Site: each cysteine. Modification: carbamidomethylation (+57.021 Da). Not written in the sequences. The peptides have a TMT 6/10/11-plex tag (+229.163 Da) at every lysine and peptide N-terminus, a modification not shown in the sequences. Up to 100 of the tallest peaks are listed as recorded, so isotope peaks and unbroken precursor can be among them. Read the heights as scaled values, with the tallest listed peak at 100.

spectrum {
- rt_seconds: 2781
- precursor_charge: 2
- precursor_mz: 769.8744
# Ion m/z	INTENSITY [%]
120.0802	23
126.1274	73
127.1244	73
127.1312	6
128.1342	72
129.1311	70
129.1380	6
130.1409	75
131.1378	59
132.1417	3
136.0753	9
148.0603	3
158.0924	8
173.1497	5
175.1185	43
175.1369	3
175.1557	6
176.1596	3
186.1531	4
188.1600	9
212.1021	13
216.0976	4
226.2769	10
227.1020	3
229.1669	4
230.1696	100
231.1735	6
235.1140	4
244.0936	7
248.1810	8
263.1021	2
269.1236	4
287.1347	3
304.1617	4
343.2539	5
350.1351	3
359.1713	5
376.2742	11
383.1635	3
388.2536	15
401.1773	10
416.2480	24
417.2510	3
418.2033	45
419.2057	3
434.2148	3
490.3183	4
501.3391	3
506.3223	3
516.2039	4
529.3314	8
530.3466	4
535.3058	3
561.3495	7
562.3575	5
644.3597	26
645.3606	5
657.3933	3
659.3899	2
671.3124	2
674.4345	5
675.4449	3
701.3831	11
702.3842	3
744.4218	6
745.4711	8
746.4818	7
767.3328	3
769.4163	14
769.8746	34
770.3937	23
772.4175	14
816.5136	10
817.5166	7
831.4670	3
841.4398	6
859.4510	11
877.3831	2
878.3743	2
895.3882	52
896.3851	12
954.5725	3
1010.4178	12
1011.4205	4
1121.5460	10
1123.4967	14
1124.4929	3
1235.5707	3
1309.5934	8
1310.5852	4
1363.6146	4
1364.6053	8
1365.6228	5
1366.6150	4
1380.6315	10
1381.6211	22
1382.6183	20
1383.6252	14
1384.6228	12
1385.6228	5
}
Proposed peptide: WLDGASFDNER, 99%
Mods: only the fixed ones; Chemical formula: C65[13C]4H100N17[15N]O22; Theoretical neutral mass: 1537.7364 Da; Precursor mass error: -1.4 ppm; Explained intensity: 74%; Cleavages seen: 9 of 10; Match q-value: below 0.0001; Protein's organism: Homo sapiens; Measured neutral mass: 1537.734 Da
Peak assignments: 175.1185 y(1) +R; 304.1617 y(2) +E; 418.2033 y(3) +N; 767.3328 y(6) +SFD; 895.3882 y(8) +GA; 1010.4178 y(9) +D; 1123.4967 y(10) +L; 416.2480 b(1) +W; 529.3314 b(2) +L; 644.3597 b(3) +D; 701.3831 b(4) +G; 772.4175 b(5) +A; 859.4510 b(6) +S; 1121.5460 b(8) +FD; 1235.5707 b(9) +N; 158.0924 y(1)-NH3; 287.1347 y(2)-NH3; 401.1773 y(3)-NH3; 516.2039 y(4)-NH3; 877.3831 y(8)-H2O; 841.4398 b(6)-H2O; 388.2536 a(1); 501.3391 a(2); 744.4218 a(5); 769.8746 precursor++; 216.0976 int GAS; 244.0936 int NE; 263.1021 int FD; 350.1351 int SFD; 120.0802 imm(F); 230.1696 tag ion; 126.1274 reporter; 127.1244 reporter; 127.1312 reporter; 128.1342 reporter; 129.1311 reporter; 129.1380 reporter; 130.1409 reporter; 131.1378 reporter; 132.1417 reporter isotope; 231.1735 tag ion isotope; 417.2510 b(1) isotope; 419.2057 y(3) isotope; 645.3606 b(3) isotope; 702.3842 b(4) isotope; 896.3851 y(8) isotope; 1011.4205 y(9) isotope; 1124.4929 y(10) isotope

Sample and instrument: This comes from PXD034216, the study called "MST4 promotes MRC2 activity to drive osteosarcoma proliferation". Source organism: Homo sapiens. Digestion was done with trypsin. Acquired on Orbitrap Fusion with HCD.